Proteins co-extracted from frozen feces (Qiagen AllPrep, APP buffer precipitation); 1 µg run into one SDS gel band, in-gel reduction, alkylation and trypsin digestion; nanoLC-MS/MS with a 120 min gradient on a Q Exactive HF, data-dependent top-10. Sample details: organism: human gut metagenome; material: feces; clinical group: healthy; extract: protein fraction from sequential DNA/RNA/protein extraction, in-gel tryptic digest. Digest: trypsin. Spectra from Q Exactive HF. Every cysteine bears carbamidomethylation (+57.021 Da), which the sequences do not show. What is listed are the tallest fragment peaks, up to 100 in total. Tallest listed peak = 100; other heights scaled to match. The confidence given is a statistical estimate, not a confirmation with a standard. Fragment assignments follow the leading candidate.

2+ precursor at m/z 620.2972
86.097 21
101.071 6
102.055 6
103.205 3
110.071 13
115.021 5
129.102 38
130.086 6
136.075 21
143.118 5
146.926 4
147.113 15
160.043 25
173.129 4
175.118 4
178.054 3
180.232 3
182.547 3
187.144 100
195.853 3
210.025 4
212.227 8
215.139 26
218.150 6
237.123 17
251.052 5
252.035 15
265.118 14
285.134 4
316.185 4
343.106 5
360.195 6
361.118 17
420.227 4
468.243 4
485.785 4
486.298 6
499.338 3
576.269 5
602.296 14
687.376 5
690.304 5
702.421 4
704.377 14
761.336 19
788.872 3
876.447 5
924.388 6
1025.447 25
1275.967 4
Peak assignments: 147.113 is y1 +K, 218.150 is y2 +A, 576.269 is y5 +NDE, 690.304 is y6 +N, 761.336 is y7 +A, 924.388 is y8 +Y, 1025.447 is y9 +T, 215.139 is b2 +TI, 316.185 is b3 +T, 129.102 is y1-H2O, 130.086 is y1-NH3, 187.144 is a2, 237.123 is int(TY-CO), 265.118 is int(TY), 86.097 is Imm-L/I, 102.055 is Imm-E, 136.075 is Imm-Y
Proposed peptide: TITYANNDEAK
ID confidence: 99%
Modifications: none
Precursor mass error: +1.6 ppm
Share of listed intensity explained: 61%
Order taken from the database: T1-I2, N7-E9